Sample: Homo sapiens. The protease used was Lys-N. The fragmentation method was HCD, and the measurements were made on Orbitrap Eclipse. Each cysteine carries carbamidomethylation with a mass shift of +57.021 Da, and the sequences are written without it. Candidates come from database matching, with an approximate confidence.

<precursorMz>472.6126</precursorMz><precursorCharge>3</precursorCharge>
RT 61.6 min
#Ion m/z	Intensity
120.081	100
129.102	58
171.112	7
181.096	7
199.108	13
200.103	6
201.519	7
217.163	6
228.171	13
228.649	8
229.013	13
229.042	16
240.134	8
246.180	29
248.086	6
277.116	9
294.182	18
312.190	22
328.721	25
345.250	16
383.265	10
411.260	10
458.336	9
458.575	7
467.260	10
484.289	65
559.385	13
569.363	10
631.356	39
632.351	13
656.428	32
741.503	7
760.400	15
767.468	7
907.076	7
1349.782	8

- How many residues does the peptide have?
  A total of 13 residues.

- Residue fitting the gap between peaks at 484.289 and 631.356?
  gap=147.067; residue=phenylalanine (F); residue mass=147.068

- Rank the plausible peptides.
  * KQAGVFEPTIVKV | 99%

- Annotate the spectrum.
  120.081: b2-H2O++, 171.112: int. PT-CO, 181.096: int. PT-H2O, 199.108: int. PT, 200.103: int. QA, 228.171: y2-H2O, 240.134: b2-NH3, 246.180: y2, 277.116: int. FE, 294.182: int. PTI-H2O, 312.190: int. PTI, 328.721: y6++, 345.250: y3, 411.260: int. PTIV, 458.336: y4, 467.260: b5-NH3, 484.289: b5, 559.385: y5, 631.356: b6, 656.428: y6, 760.400: b7, 767.468: y7-H2O

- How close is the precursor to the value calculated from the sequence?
  The calculated m/z equals 472.6134; accordingly, the error equals -1.7 ppm.

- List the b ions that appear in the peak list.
  b5, b6 and b7.

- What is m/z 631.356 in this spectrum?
  Ion b6 is the peak at m/z 631.356: the first 6 residues (KQAGVF), charge 1+.